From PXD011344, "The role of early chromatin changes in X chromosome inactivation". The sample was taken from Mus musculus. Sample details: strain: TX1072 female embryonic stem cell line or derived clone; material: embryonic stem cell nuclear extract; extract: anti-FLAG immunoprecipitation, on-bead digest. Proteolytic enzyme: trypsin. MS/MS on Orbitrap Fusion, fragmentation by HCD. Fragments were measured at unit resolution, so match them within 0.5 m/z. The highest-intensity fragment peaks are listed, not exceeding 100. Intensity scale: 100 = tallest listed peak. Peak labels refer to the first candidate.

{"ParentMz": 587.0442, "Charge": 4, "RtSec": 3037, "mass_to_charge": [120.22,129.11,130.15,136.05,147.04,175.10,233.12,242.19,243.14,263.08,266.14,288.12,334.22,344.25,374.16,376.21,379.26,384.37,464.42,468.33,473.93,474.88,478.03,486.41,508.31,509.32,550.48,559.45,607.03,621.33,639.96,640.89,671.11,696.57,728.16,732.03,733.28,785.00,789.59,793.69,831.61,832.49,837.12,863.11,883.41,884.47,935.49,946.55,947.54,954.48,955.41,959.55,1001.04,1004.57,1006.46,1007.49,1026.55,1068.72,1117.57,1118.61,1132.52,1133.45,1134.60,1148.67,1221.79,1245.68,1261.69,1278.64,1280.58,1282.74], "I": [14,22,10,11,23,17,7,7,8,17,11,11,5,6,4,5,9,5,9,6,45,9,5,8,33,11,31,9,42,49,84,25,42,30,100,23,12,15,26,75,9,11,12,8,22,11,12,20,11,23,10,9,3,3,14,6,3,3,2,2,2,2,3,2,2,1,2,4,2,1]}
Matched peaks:
y1: 147.04
y7: 832.49
y8: 935.49
y8^2: 468.33
y9: 1006.46
y10: 1134.60
y12: 1278.64
y12^2: 639.96
y13^2: 696.57
y14^2: 732.03
y15^2: 789.59
y16^2: 863.11
b2: 266.14
b3: 379.26
b4: 508.31
b5: 621.33
b7: 883.41
b8: 954.48
y1-H2O: 129.11
b19-H2O^2: 1026.55
immonium F: 120.22
b4 M+1: 509.32
b7 M+1: 884.47
b8 M+1: 955.41
y9 M+1: 1007.49
Potential peptides:
1. HQLEIFDALGSQACSNKNLEK (firm, 99%)
Modifications: none | Elemental formula: C100H161N29O34S | Explained intensity: 43% | Protein's organism: Mus musculus | Order taken from the database: H1-Q2, G10-S11, S15-E20